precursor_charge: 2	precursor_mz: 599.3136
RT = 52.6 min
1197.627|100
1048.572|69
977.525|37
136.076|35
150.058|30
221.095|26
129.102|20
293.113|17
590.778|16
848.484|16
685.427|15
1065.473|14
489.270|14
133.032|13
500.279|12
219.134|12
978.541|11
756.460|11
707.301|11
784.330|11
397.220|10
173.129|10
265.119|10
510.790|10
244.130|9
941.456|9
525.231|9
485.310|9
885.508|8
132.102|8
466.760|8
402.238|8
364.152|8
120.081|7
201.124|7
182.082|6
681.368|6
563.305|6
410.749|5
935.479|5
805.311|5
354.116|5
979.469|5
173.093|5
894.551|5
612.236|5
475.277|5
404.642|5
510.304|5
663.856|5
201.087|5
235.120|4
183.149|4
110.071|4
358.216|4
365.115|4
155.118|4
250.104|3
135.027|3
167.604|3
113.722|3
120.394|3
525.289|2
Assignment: KEKVSIYEAM, probability 0.99
Modifications: none
Intensity explained: 48%
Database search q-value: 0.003
From protein: Plectin (PLEC, Q15149)
Protein's organism: Homo sapiens
Order not shown by the fragments: K1-V4, S5-I6
Assignments: 1197.627: precursor, 1048.572: b9, 977.525: b8, 136.076: immonium Y, 150.058: y1, 221.095: y2, 848.484: b7, 685.427: b6, 489.270: b8++, 485.310: b4, 364.152: int(YEA)

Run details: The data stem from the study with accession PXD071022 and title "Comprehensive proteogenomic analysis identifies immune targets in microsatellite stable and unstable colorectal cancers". Sample source (organism): Homo sapiens. Sample details: material: primary tumor tissue (large intestine); clinical group: colorectal adenocarcinoma; extract: HLA class I peptides (W6/32 immunoprecipitation). No protease was used to prepare these peptides. These spectra were measured on Orbitrap Ascend.